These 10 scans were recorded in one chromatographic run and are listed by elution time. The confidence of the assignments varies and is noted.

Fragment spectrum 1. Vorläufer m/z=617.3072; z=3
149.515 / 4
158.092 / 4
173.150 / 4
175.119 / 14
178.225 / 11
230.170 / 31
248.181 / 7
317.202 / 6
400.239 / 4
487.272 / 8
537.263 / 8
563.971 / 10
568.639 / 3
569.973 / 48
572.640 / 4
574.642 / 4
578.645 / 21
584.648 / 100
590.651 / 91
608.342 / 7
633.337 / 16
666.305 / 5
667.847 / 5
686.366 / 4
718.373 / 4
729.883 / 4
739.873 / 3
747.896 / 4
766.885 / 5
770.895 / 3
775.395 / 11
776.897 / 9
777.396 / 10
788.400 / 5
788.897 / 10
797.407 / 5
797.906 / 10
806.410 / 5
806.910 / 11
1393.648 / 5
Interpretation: [TMT6plex]-STS[Phospho]AGNK[TMT6plex]ESSSTR [fair, 80%] / [TMT6plex]-ST[Phospho]SAGNK[TMT6plex]ESSSTR [speculative, 15%]
The peaks do not settle the modification site.
Source protein: Cytospin-A (Specc1l, Q2KN98)
Protein's organism: Mus musculus
Identified fragments under the best match:
149.515 / 4 (?)
158.092 / 4 (y1-17)
173.150 / 4 (?)
175.119 / 14 (y1)
178.225 / 11 (?)
230.170 / 31 (cleaved tag)
248.181 / 7 (?)
317.202 / 6 (b1)
400.239 / 4 (b2-18)
487.272 / 8 (b3-98)
537.263 / 8 (y5)
563.971 / 10 (?)
568.639 / 3 (?)
569.973 / 48 (?)
572.640 / 4 (?)
574.642 / 4 (?)
578.645 / 21 (?)
584.648 / 100 (precursor-98^3)
590.651 / 91 (?)
608.342 / 7 (b8-98^2)
633.337 / 16 (y10^2)
666.305 / 5 (y6)
667.847 / 5 (y11-98^2)
686.366 / 4 (?)
718.373 / 4 (y12-98^2)
729.883 / 4 (?)
739.873 / 3 (?)
747.896 / 4 (?)
766.885 / 5 (?)
770.895 / 3 (?)
775.395 / 11 (?)
776.897 / 9 (?)
777.396 / 10 (?)
788.400 / 5 (?)
788.897 / 10 (?)
797.407 / 5 (?)
797.906 / 10 (?)
806.410 / 5 (?)
806.910 / 11 (?)
1393.648 / 5 (?)

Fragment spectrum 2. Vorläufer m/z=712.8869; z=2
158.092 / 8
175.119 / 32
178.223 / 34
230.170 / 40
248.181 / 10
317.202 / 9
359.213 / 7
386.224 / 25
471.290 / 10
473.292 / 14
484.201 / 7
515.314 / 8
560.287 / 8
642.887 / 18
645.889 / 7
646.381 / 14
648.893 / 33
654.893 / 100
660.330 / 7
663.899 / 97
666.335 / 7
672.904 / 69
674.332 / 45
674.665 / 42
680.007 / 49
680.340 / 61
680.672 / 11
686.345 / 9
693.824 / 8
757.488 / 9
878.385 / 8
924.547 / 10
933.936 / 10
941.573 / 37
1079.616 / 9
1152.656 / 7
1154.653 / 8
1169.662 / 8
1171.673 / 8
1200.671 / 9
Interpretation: [TMT6plex]-SS[Phospho]PSPQK[TMT6plex]R [firm, 99%]
Modified residues: a TMT 6/10/11-plex tag on the N-terminus, phosphorylation on S2 and a TMT 6/10/11-plex tag on K7
Precursor mass error: +0.2 ppm
Source protein: AP-3 complex subunit delta-1 (Ap3d1, O54774)
Protein's organism: Mus musculus
Order not fixed by the main ion series: P3-S4, P5-K7
Identified fragments:
158.092 / 8 (y1-17)
175.119 / 32 (y1)
178.223 / 34 (?)
230.170 / 40 (cleaved tag)
248.181 / 10 (?)
317.202 / 9 (b1)
359.213 / 7 (?)
386.224 / 25 (b2-98)
471.290 / 10 (y6^2)
473.292 / 14 (?)
484.201 / 7 (b2)
515.314 / 8 (?)
560.287 / 8 (?)
642.887 / 18 (?)
645.889 / 7 (?)
646.381 / 14 (?)
648.893 / 33 (?)
654.893 / 100 (?)
660.330 / 7 (?)
663.899 / 97 (precursor-98^2)
666.335 / 7 (?)
672.904 / 69 (?)
674.332 / 45 (?)
674.665 / 42 (?)
680.007 / 49 (?)
680.340 / 61 (?)
680.672 / 11 (?)
686.345 / 9 (?)
693.824 / 8 (?)
757.488 / 9 (y4)
878.385 / 8 (?)
924.547 / 10 (y6-17)
933.936 / 10 (?)
941.573 / 37 (y6)
1079.616 / 9 (?)
1152.656 / 7 (?)
1154.653 / 8 (?)
1169.662 / 8 (?)
1171.673 / 8 (?)
1200.671 / 9 (?)

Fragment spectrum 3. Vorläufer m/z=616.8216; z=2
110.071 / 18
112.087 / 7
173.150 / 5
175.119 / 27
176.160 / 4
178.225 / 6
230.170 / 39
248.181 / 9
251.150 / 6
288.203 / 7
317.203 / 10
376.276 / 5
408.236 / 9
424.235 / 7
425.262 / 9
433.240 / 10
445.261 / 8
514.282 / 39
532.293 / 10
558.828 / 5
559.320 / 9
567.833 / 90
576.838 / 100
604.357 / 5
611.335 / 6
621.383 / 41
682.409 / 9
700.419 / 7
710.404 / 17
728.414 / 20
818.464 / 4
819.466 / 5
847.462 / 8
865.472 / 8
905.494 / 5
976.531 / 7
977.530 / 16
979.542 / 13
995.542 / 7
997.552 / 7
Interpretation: [TMT6plex]-SQS[Phospho]PVHLR [firm, 99%]
Modified residues: a TMT 6/10/11-plex tag on the N-terminus and phosphorylation on S3
Precursor mass error: +0.7 ppm
Source protein: Msx2-interacting protein (Spen, Q62504)
Protein's organism: Mus musculus
Order not fixed by the main ion series: P4-V5
Identified fragments:
110.071 / 18 (imm H)
112.087 / 7 (imm R-17)
173.150 / 5 (?)
175.119 / 27 (y1)
176.160 / 4 (?)
178.225 / 6 (?)
230.170 / 39 (cleaved tag)
248.181 / 9 (?)
251.150 / 6 (internal HL)
288.203 / 7 (y2)
317.203 / 10 (b1)
376.276 / 5 (?)
408.236 / 9 (y3-17)
424.235 / 7 (b6-98^2)
425.262 / 9 (y3)
433.240 / 10 (?)
445.261 / 8 (b2)
514.282 / 39 (b3-98)
532.293 / 10 (?)
558.828 / 5 (?)
559.320 / 9 (?)
567.833 / 90 (precursor-98^2)
576.838 / 100 (?)
604.357 / 5 (y5-17)
611.335 / 6 (b4-98)
621.383 / 41 (y5)
682.409 / 9 (?)
700.419 / 7 (?)
710.404 / 17 (b5-98)
728.414 / 20 (?)
818.464 / 4 (y7-98)
819.466 / 5 (?)
847.462 / 8 (b6-98)
865.472 / 8 (?)
905.494 / 5 (?)
976.531 / 7 (?)
977.530 / 16 (?)
979.542 / 13 (?)
995.542 / 7 (?)
997.552 / 7 (?)

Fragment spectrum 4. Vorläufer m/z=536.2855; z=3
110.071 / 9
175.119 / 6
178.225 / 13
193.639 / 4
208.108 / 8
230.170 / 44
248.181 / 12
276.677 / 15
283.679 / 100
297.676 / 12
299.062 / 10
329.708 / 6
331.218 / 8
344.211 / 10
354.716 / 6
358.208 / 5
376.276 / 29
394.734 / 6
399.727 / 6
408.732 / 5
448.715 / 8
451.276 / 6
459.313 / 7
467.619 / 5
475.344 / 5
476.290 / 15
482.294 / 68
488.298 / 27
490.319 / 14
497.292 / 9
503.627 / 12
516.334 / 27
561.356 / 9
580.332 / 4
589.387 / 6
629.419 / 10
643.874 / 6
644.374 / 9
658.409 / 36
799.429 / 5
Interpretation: [TMT6plex]-RPS[Phospho]YTLGM[Oxidation]K[TMT6plex] [good, 90%]
Modified residues: a TMT 6/10/11-plex tag on the N-terminus, phosphorylation on S3, oxidation on M8 and a TMT 6/10/11-plex tag on K9
Precursor mass error: -0.6 ppm
Source protein: Signal-induced proliferation-associated 1-like protein 1 (Sipa1l1, Q8C0T5)
Protein's organism: Mus musculus
Order not fixed by the main ion series: P2-L6, G7-M8
Identified fragments:
110.071 / 9 (?)
175.119 / 6 (?)
178.225 / 13 (?)
193.639 / 4 (b1^2)
208.108 / 8 (?)
230.170 / 44 (cleaved tag)
248.181 / 12 (?)
276.677 / 15 (b3-98^2)
283.679 / 100 (?)
297.676 / 12 (?)
299.062 / 10 (?)
329.708 / 6 (?)
331.218 / 8 (?)
344.211 / 10 (?)
354.716 / 6 (?)
358.208 / 5 (b4-98^2)
376.276 / 29 (y1)
394.734 / 6 (?)
399.727 / 6 (?)
408.732 / 5 (b5-98^2)
448.715 / 8 (b5-18^2)
451.276 / 6 (?)
459.313 / 7 (y2-64)
467.619 / 5 (?)
475.344 / 5 (?)
476.290 / 15 (?)
482.294 / 68 (?)
488.298 / 27 (?)
490.319 / 14 (?)
497.292 / 9 (?)
503.627 / 12 (precursor-98^3)
516.334 / 27 (y3-64)
561.356 / 9 (?)
580.332 / 4 (y3)
589.387 / 6 (?)
629.419 / 10 (y4-64)
643.874 / 6 (?)
644.374 / 9 (?)
658.409 / 36 (?)
799.429 / 5 (?)

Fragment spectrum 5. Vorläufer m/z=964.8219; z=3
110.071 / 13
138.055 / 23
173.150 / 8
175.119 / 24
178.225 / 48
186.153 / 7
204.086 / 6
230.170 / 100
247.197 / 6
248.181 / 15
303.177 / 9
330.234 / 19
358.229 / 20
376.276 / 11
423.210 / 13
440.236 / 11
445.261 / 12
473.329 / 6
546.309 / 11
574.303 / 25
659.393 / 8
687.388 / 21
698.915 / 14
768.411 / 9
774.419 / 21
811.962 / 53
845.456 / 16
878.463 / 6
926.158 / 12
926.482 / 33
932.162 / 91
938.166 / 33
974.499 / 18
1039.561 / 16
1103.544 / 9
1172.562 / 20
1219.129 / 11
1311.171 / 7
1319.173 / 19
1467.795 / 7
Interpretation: [TMT6plex]-QSELSAEES[Phospho]PEK[TMT6plex]LGTSQLHQR [firm, 99%]
Modified residues: a TMT 6/10/11-plex tag on the N-terminus, phosphorylation on S9 and a TMT 6/10/11-plex tag on K12
Precursor mass error: +0.2 ppm
Source protein: Coiled-coil domain-containing protein 93 (Ccdc93, Q7TQK5)
Protein's organism: Mus musculus
Order not fixed by the main ion series: P10-E11, G14-T15, S16-L18
Identified fragments:
110.071 / 13 (imm H)
138.055 / 23 (?)
173.150 / 8 (?)
175.119 / 24 (y1)
178.225 / 48 (?)
186.153 / 7 (?)
204.086 / 6 (?)
230.170 / 100 (cleaved tag)
247.197 / 6 (?)
248.181 / 15 (?)
303.177 / 9 (y2)
330.234 / 19 (a1)
358.229 / 20 (b1)
376.276 / 11 (?)
423.210 / 13 (y3-17)
440.236 / 11 (y3)
445.261 / 12 (b2)
473.329 / 6 (?)
546.309 / 11 (a3)
574.303 / 25 (b3)
659.393 / 8 (a4)
687.388 / 21 (b4)
698.915 / 14 (y10^2)
768.411 / 9 (y6)
774.419 / 21 (b5)
811.962 / 53 (y12^2)
845.456 / 16 (b6)
878.463 / 6 (b12-98^2)
926.158 / 12 (?)
926.482 / 33 (y8)
932.162 / 91 (precursor-98^3)
938.166 / 33 (?)
974.499 / 18 (b7)
1039.561 / 16 (y9)
1103.544 / 9 (b8)
1172.562 / 20 (b9-98)
1219.129 / 11 (y20-98^2)
1311.171 / 7 (?)
1319.173 / 19 (?)
1467.795 / 7 (?)

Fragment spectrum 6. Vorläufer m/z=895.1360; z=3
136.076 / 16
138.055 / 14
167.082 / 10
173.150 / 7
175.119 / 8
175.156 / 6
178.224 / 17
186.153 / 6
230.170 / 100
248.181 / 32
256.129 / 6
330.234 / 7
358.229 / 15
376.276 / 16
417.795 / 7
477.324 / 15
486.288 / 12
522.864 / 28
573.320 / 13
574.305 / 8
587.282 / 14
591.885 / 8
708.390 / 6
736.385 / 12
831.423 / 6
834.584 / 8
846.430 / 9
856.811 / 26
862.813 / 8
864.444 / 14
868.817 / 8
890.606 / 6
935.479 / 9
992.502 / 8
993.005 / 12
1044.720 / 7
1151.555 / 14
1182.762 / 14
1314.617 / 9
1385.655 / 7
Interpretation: [TMT6plex]-QQSYQASEYASS[Phospho]PIK[TMT6plex]TK[TMT6plex] [good, 90%] / [TMT6plex]-QQSYQASEYAS[Phospho]SPIK[TMT6plex]TK[TMT6plex] [speculative, 10%]
The peaks do not settle the modification site.
Modified residues: a TMT 6/10/11-plex tag on the N-terminus, phosphorylation on S12, a TMT 6/10/11-plex tag on K15 and a TMT 6/10/11-plex tag on K17
Precursor mass error: -0.5 ppm
Source protein: Intermembrane lipid transfer protein VPS13B (Vps13b, Q80TY5)
Protein's organism: Mus musculus
Order not fixed by the main ion series: S7-E8, S11-S12, P13-I14
Identified fragments under the best match:
136.076 / 16 (imm Y)
138.055 / 14 (?)
167.082 / 10 (?)
173.150 / 7 (?)
175.119 / 8 (?)
175.156 / 6 (?)
178.224 / 17 (?)
186.153 / 6 (?)
230.170 / 100 (cleaved tag)
248.181 / 32 (?)
256.129 / 6 (?)
330.234 / 7 (a1)
358.229 / 15 (b1)
376.276 / 16 (y1)
417.795 / 7 (y3^2)
477.324 / 15 (y2)
486.288 / 12 (b2)
522.864 / 28 (y5^2)
573.320 / 13 (b3)
574.305 / 8 (?)
587.282 / 14 (?)
591.885 / 8 (?)
708.390 / 6 (a4)
736.385 / 12 (b4)
831.423 / 6 (?)
834.584 / 8 (y3)
846.430 / 9 (b5-18)
856.811 / 26 (?)
862.813 / 8 (?)
864.444 / 14 (b5)
868.817 / 8 (?)
890.606 / 6 (?)
935.479 / 9 (b6)
992.502 / 8 (?)
993.005 / 12 (?)
1044.720 / 7 (y5)
1151.555 / 14 (b8)
1182.762 / 14 (?)
1314.617 / 9 (b9)
1385.655 / 7 (b10)

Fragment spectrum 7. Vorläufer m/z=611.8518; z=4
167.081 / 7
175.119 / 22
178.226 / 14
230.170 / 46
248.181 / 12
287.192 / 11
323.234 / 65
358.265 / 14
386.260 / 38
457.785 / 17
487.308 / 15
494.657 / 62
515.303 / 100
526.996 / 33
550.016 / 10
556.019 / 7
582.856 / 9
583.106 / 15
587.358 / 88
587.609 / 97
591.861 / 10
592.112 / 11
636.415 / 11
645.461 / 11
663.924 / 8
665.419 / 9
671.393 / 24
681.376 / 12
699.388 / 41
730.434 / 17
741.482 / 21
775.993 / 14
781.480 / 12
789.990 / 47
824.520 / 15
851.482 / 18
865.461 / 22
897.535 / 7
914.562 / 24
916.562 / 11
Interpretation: [TMT6plex]-GVEPSPS[Phospho]PIK[TMT6plex]PGDIK[TMT6plex]R [firm, 99%]
Modified residues: a TMT 6/10/11-plex tag on the N-terminus, phosphorylation on S7, a TMT 6/10/11-plex tag on K10 and a TMT 6/10/11-plex tag on K15
Precursor mass error: -1.1 ppm
Source protein: Ubiquitin recognition factor in ER-associated degradation protein 1 (Ufd1, P70362)
Protein's organism: Mus musculus
Order not fixed by the main ion series: P4-S5, P6-S7, P8-I9, P11-D13, I14-K15
Identified fragments:
167.081 / 7 (?)
175.119 / 22 (y1)
178.226 / 14 (?)
230.170 / 46 (cleaved tag)
248.181 / 12 (?)
287.192 / 11 (b1)
323.234 / 65 (y3^2)
358.265 / 14 (a2)
386.260 / 38 (b2)
457.785 / 17 (y6^2)
487.308 / 15 (a3)
494.657 / 62 (y9^3)
515.303 / 100 (b3)
526.996 / 33 (?)
550.016 / 10 (?)
556.019 / 7 (?)
582.856 / 9 (?)
583.106 / 15 (?)
587.358 / 88 (precursor-98^4)
587.609 / 97 (precursor-98^4 13C)
591.861 / 10 (?)
592.112 / 11 (?)
636.415 / 11 (y7^2)
645.461 / 11 (y3)
663.924 / 8 (?)
665.419 / 9 (?)
671.393 / 24 (a5)
681.376 / 12 (b5-18)
699.388 / 41 (b5)
730.434 / 17 (?)
741.482 / 21 (y9^2)
775.993 / 14 (y10-98^2)
781.480 / 12 (?)
789.990 / 47 (?)
824.520 / 15 (y11-98^2)
851.482 / 18 (b13-98^2)
865.461 / 22 (b7-98)
897.535 / 7 (y6-17)
914.562 / 24 (y6)
916.562 / 11 (y13-98^2)

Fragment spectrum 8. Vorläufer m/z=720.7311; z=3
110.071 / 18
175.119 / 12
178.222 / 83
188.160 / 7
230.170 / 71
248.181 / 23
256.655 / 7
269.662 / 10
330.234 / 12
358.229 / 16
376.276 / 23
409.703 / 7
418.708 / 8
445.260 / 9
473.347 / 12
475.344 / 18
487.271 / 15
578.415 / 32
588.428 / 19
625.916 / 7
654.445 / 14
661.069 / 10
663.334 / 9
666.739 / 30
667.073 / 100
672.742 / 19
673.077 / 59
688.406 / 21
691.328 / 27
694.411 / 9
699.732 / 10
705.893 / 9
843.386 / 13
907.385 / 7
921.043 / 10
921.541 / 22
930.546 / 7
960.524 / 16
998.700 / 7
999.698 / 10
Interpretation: [TMT6plex]-QSMDM[Oxidation]S[Phospho]PIK[TMT6plex]IVK[TMT6plex] [firm, 98%]
Modified residues: a TMT 6/10/11-plex tag on the N-terminus, oxidation on M5, phosphorylation on S6, a TMT 6/10/11-plex tag on K9 and a TMT 6/10/11-plex tag on K12
Precursor mass error: +0.5 ppm
Source protein: ATP-dependent RNA helicase DHX8 (Dhx8, A2A4P0)
Protein's organism: Mus musculus
Order not fixed by the main ion series: M3-D4, M5-S6, P7-I8
Identified fragments:
110.071 / 18 (?)
175.119 / 12 (?)
178.222 / 83 (?)
188.160 / 7 (?)
230.170 / 71 (cleaved tag)
248.181 / 23 (?)
256.655 / 7 (?)
269.662 / 10 (?)
330.234 / 12 (a1)
358.229 / 16 (b1)
376.276 / 23 (y1)
409.703 / 7 (?)
418.708 / 8 (?)
445.260 / 9 (b2)
473.347 / 12 (y4^2)
475.344 / 18 (y2)
487.271 / 15 (?)
578.415 / 32 (y6^2)
588.428 / 19 (y3)
625.916 / 7 (?)
654.445 / 14 (?)
661.069 / 10 (?)
663.334 / 9 (a4)
666.739 / 30 (?)
667.073 / 100 (?)
672.742 / 19 (?)
673.077 / 59 (?)
688.406 / 21 (?)
691.328 / 27 (b4)
694.411 / 9 (?)
699.732 / 10 (?)
705.893 / 9 (?)
843.386 / 13 (?)
907.385 / 7 (b6-98)
921.043 / 10 (?)
921.541 / 22 (?)
930.546 / 7 (?)
960.524 / 16 (?)
998.700 / 7 (?)
999.698 / 10 (?)

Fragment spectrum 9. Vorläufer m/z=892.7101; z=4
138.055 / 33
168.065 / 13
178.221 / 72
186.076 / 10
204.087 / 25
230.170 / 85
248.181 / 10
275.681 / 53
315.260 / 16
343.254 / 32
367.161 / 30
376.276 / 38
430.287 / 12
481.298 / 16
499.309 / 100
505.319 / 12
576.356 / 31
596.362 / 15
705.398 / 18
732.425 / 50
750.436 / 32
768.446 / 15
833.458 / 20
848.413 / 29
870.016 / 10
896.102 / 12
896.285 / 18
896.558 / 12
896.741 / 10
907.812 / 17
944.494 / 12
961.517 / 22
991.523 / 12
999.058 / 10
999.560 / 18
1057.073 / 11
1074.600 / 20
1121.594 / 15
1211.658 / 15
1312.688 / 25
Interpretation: [TMT6plex]-ISS[Phospho]PPGPPGDLEDEEGLK[TMT6plex]HLQQEAEK[TMT6plex] [firm, 98%]
Modified residues: a TMT 6/10/11-plex tag on the N-terminus, phosphorylation on S3, a TMT 6/10/11-plex tag on K18 and a TMT 6/10/11-plex tag on K26
Precursor mass error: -0.0 ppm
Source protein: GRB10-interacting GYF protein 1 (Gigyf1, Q99MR1)
Protein's organism: Mus musculus
Order not fixed by the main ion series: S3-G6, P7-D13, G16-K18
Identified fragments:
138.055 / 33 (?)
168.065 / 13 (?)
178.221 / 72 (?)
186.076 / 10 (?)
204.087 / 25 (?)
230.170 / 85 (cleaved tag)
248.181 / 10 (?)
275.681 / 53 (?)
315.260 / 16 (a1)
343.254 / 32 (b1)
367.161 / 30 (internal PPGD)
376.276 / 38 (y1)
430.287 / 12 (b2)
481.298 / 16 (?)
499.309 / 100 (b3-98)
505.319 / 12 (y2)
576.356 / 31 (y3)
596.362 / 15 (b4-98)
705.398 / 18 (y4)
732.425 / 50 (?)
750.436 / 32 (b6-98)
768.446 / 15 (?)
833.458 / 20 (y5)
848.413 / 29 (b6)
870.016 / 10 (y11^2)
896.102 / 12 (?)
896.285 / 18 (?)
896.558 / 12 (?)
896.741 / 10 (?)
907.812 / 17 (?)
944.494 / 12 (y6-17)
961.517 / 22 (y6)
991.523 / 12 (?)
999.058 / 10 (y13^2)
999.560 / 18 (y13^2 13C)
1057.073 / 11 (?)
1074.600 / 20 (y7)
1121.594 / 15 (?)
1211.658 / 15 (y8)
1312.688 / 25 (?)

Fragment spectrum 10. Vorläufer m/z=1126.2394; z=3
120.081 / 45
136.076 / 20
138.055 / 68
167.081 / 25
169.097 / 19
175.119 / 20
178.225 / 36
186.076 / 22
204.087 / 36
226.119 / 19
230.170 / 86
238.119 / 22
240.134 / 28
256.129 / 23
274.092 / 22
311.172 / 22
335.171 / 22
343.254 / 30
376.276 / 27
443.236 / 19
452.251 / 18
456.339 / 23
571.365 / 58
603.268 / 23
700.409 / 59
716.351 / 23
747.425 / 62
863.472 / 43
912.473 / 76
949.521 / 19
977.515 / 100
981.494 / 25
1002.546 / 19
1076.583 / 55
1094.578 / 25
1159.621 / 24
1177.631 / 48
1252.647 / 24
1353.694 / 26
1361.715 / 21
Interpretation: [TMT6plex]-LLDEYNVTPSPPGTVLTSALS[Phospho]PVLC[Carbamidomethyl]GPNR [firm, 99%]
Modified residues: a TMT 6/10/11-plex tag on the N-terminus, phosphorylation on S21 and carbamidomethylation on C25
Precursor mass error: -0.7 ppm
Source protein: Neurogenic locus notch homolog protein 2 (Notch2, O35516)
Protein's organism: Mus musculus
Order not fixed by the main ion series: P9-S10, P11-S21, P22-V23, G26-N28
Identified fragments:
120.081 / 45 (?)
136.076 / 20 (imm Y)
138.055 / 68 (?)
167.081 / 25 (?)
169.097 / 19 (?)
175.119 / 20 (y1)
178.225 / 36 (?)
186.076 / 22 (?)
204.087 / 36 (?)
226.119 / 19 (?)
230.170 / 86 (cleaved tag)
238.119 / 22 (internal PGT-18)
240.134 / 28 (?)
256.129 / 23 (internal PGT)
274.092 / 22 (?)
311.172 / 22 (?)
335.171 / 22 (?)
343.254 / 30 (b1)
376.276 / 27 (?)
443.236 / 19 (y4)
452.251 / 18 (internal PPGTV)
456.339 / 23 (b2)
571.365 / 58 (b3)
603.268 / 23 (y5)
700.409 / 59 (b4)
716.351 / 23 (y6)
747.425 / 62 (?)
863.472 / 43 (b5)
912.473 / 76 (y8)
949.521 / 19 (a6)
977.515 / 100 (b6)
981.494 / 25 (y9-98)
1002.546 / 19 (?)
1076.583 / 55 (b7)
1094.578 / 25 (y10-98)
1159.621 / 24 (b8-18)
1177.631 / 48 (b8)
1252.647 / 24 (y12-98)
1353.694 / 26 (y13-98)
1361.715 / 21 (b10)

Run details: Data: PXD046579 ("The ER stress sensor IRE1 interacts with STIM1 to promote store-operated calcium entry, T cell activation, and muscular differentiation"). Organism: Mus musculus. Lysis, trypsin digestion, TMT labelling, pooling, Fe-NTA phosphopeptide enrichment; nanoLC C18 180 min gradient on Orbitrap Fusion Lumos, DDA with HCD MS2 in Orbitrap. Experimental condition: strain: mouse embryonic fibroblasts; material: cells; medium: 25 mM glucose medium; extract: Fe-NTA phosphopeptide enrichment; mixed genotypes: IRE1 knockout and IRE1 knockout with IRE1-HA re-expression. Cleavage enzyme: trypsin. These are HCD spectra acquired on Orbitrap Fusion Lumos.